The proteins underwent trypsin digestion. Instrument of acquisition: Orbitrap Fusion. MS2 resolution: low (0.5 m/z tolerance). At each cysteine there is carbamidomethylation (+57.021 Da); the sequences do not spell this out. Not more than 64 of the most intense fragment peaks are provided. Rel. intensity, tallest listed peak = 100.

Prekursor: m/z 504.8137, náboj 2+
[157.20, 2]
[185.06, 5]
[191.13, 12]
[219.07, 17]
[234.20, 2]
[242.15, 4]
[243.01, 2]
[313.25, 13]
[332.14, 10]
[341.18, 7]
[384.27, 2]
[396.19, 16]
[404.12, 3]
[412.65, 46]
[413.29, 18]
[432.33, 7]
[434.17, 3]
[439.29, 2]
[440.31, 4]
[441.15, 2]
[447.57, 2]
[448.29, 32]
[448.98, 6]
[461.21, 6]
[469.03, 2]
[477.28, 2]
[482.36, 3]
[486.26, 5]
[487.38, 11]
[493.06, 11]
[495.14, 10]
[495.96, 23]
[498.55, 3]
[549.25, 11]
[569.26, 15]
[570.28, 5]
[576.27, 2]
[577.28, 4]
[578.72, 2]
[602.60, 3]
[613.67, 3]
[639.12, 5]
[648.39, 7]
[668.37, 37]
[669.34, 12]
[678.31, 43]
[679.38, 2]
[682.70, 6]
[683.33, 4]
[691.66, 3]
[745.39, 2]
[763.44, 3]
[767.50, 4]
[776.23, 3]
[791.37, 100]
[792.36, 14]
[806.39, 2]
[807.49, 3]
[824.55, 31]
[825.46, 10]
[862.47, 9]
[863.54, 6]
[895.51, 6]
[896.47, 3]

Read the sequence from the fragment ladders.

Given a precursor m/z of 504.8137 and a charge of 2+, the neutral mass equals 1007.613 Da.

y series from the C-terminal end, starting value H2O + H+ (19.018):
y? 432.33: +413.31 = a stretch that the mass alone does not identify
y? 569.26: +136.93 = H
y? 668.37: +99.11 = V
y? 767.50: +99.13 = V
y? 824.55: +57.05 = G
y? 895.51: +70.96 = A
Step from the last y ion to MH+: 113.11 = L/I

b ions read from the N-terminal end; the starting point is a proton (1.007):
b2 185.06: +184.05 = a gap consistent with A + L/I, or P + S
b3 242.15: +57.09 = G
b4 341.18: +99.03 = V
b5 440.31: +99.13 = V
b6 577.28: +136.97 = H
b? 763.44: +186.16 = a gap consistent with W, or A + D, or E + G, or S + V
b? 862.47: +99.03 = V
What remains between the final b ion and the whole peptide (MH+, less water)? 128.14 = K/Q

These singly charged ions give only part of the sequence: LAGVVH<186.16>V(K/Q). L is written for L/I.

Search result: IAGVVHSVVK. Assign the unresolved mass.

186.16 Da is SV, whose residues add up to 186.100.
The whole peptide comes to 1007.613 Da, against 1007.613 measured.

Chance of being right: 99%
Fragment ions:
ion	m/z
y8²⁺	412.65
y6	668.37
y9²⁺	448.29
y8	824.55
parent-H2O²⁺	495.96
y5	569.26
a4	313.25
y6 iso1	669.34
y8 iso1	825.46
b9	862.47
b4	341.18
y4	432.33
y9	895.51
b9 iso1	863.54
b2	185.06
y5 iso1	570.28
b5	440.31
b6	577.28
b3	242.15
y7	767.50
b8	763.44
y8-NH3	807.49
y9 iso1	896.47
b8-H2O	745.39
y7²⁺	384.27
y8-H2O	806.39
a2	157.20